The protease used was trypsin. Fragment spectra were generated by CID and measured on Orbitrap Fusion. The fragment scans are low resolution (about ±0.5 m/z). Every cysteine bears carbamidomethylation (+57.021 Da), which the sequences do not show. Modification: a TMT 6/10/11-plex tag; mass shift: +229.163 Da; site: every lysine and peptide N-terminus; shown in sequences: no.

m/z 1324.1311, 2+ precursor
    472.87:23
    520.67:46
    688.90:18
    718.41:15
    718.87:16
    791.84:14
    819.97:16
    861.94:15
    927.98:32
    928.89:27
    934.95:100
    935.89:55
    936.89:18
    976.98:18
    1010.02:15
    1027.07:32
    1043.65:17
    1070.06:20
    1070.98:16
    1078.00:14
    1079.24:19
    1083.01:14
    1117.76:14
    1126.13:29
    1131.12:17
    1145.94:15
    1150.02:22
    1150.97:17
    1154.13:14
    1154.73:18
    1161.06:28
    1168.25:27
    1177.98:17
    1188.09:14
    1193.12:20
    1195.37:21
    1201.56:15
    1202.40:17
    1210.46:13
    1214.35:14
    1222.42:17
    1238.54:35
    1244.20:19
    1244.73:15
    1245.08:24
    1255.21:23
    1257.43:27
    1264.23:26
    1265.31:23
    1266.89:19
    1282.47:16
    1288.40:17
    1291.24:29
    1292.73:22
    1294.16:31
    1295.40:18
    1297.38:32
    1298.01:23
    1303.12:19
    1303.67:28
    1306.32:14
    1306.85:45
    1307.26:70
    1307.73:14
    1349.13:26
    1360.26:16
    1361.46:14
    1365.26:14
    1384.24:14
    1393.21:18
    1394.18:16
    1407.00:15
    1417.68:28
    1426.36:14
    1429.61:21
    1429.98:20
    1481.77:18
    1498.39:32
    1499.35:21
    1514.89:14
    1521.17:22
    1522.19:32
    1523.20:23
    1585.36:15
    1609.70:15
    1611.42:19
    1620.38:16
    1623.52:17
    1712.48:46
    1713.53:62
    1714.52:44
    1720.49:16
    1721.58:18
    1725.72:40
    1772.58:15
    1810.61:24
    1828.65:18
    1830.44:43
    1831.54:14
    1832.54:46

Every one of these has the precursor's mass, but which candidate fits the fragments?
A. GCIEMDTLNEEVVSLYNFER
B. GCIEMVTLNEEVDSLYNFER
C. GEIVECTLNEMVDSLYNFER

Answer: A
The matched b and y ions number 13 for A, 5 for B and 4 for C.

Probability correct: 98%
Annotated peaks:
b6	934.95
b6 iso1	935.89
y14	1712.48
y12	1498.39
y7	927.98
y8	1027.07
y9	1126.13
y10	1255.21
y12 iso1	1499.35
y13	1611.42
b4	688.90
b8-H2O	1131.12
b12	1620.38
b5	819.97
y11	1384.24